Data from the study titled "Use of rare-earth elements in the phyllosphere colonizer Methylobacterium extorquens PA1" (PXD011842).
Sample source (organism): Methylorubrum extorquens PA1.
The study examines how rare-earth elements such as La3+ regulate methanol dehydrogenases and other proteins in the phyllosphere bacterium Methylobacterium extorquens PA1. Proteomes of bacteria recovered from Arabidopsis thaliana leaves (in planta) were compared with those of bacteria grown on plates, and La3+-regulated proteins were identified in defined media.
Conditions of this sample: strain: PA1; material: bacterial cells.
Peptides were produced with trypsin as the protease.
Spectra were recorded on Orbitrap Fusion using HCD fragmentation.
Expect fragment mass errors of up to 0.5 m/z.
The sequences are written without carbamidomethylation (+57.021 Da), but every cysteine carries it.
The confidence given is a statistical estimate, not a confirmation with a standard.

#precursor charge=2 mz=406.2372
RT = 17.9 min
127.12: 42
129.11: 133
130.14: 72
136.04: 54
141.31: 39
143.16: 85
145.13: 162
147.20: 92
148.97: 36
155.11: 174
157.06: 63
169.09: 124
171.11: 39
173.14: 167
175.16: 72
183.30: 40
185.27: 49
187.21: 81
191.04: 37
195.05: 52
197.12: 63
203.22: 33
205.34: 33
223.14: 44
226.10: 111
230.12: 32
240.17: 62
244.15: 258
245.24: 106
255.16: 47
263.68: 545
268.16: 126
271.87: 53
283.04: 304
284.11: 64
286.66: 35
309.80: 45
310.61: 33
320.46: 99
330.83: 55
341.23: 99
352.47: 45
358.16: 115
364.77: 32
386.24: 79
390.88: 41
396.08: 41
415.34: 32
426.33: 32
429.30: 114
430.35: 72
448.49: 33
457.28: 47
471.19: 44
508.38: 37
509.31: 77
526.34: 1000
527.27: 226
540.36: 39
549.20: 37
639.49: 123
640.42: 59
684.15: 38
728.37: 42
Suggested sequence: ATLPANPK
Certainty: almost certain, 99%
Modified residues: none
Molecular formula: C36H62N10O11
Theoretical neutral mass: 810.4600 Da
Precursor error: -0.1 ppm
Share of listed intensity explained: 59%
Backbone bonds with an ion: 6 of 7
Precursor neutral mass: 810.460 Da
Marked peaks: 129.11: y1-H2O, 145.13: a2, 147.20: y1, 155.11: b2-H2O, 173.14: b2, 244.15: y2, 263.68: y5++, 268.16: b3-H2O, 320.46: y6++, 341.23: y3-NH3, 358.16: y3, 426.33: a5, 429.30: y4, 508.38: y5-H2O, 509.31: y5-NH3, 526.34: y5, 527.27: y5 iso1, 540.36: a6, 639.49: y6, 640.42: y6 iso1